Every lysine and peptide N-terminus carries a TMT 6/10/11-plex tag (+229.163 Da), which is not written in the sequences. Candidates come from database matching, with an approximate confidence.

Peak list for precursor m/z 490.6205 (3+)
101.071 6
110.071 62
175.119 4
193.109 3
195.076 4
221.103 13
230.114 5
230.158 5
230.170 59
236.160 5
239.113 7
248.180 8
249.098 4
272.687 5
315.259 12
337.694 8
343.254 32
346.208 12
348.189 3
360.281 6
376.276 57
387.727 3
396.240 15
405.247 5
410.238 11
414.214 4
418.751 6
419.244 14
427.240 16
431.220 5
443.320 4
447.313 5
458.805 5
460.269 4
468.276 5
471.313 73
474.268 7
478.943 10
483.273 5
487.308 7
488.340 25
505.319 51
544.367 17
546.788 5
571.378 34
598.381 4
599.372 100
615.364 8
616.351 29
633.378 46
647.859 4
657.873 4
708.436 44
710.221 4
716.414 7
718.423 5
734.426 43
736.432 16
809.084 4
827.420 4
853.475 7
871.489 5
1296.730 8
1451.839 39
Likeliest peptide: LQQHTQEK
Posterior probability: 0.99
Modifications: only the fixed ones | Monoisotopic mass: 1468.8404 Da | Precursor error: -0.5 ppm | Intensity explained: 76% | Bonds covered: 7 of 7 | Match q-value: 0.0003 | Stretches of unproven order: none
Fragment assignments:
ion	m/z
Imm-Q	101.071
Imm-H	110.071
internal-HT-H2O	221.103
internal-TQ	230.114
intact tag	230.170
internal-HT	239.113
a1	315.259
b1	343.254
y1	376.276
b5-H2O 2+	410.238
b5 2+	419.244
y5-H2O 2+	427.240
a2	443.320
b2	471.313
b6-H2O 2+	474.268
b6 2+	483.273
y2-H2O	487.308
y2	505.319
a3	571.378
b3	599.372
y3-H2O	615.364
y3-NH3	616.351
y3	633.378
a4	708.436
y4-H2O	716.414
b4-H2O	718.423
y4	734.426
b4	736.432
y5-H2O	853.475
y5	871.489

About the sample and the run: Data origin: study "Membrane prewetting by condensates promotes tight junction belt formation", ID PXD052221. Sample organism: Canis lupus familiaris. Experimental condition: strain: MDCK-II. The proteins underwent trypsin digestion. Spectra were acquired on Orbitrap Fusion Lumos.